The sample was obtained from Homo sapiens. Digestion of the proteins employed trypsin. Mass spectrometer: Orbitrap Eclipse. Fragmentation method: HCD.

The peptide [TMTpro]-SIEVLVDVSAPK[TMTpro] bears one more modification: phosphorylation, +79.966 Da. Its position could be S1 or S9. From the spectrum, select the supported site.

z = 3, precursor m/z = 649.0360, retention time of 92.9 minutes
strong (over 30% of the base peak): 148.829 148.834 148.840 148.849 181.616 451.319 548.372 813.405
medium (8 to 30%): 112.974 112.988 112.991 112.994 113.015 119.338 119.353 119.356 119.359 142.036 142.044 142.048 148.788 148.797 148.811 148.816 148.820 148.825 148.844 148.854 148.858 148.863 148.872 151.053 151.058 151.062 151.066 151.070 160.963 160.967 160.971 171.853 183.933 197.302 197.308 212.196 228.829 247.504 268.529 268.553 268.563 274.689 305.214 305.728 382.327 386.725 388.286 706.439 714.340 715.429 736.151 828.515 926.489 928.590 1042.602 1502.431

The peptide is [TMTpro]-S[Phospho]IEVLVDVSAPK[TMTpro], with the modification on S1. A fit to b3 at 714.340, b4 at 813.405 and b5 at 926.489 is obtained with S1 and not with S9.

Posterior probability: 99%
Explained peaks: {"548.37": "y2", "451.32": "y1", "813.41": "b4", "715.43": "b4-H3PO4", "714.34": "b3", "926.49": "b5", "274.69": "y2 2+", "706.44": "y4", "305.21": "whole tag", "828.52": "b5-H3PO4", "1042.60": "b7-H3PO4"}